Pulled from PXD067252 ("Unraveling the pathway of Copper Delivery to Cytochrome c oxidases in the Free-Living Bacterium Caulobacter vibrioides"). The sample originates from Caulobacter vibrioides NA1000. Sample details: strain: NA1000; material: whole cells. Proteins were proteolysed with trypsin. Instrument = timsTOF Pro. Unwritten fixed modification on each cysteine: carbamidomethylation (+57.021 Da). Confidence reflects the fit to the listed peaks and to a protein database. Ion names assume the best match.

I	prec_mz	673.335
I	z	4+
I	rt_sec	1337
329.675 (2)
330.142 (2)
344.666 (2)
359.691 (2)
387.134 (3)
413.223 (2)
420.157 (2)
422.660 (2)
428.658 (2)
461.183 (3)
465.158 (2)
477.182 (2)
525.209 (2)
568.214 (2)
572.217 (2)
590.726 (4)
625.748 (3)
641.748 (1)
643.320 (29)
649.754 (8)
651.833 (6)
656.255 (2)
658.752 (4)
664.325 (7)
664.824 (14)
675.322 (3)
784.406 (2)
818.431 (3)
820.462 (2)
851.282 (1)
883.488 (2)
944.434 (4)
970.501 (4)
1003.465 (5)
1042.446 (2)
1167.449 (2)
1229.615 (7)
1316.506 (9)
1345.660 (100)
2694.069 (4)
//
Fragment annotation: 944.434 = b9+ | 1345.660 = y11-NH3+
Top candidate: VSTDEDTPVPSVTPVFPVADWFER - low
Observed mass: 2689.311 Da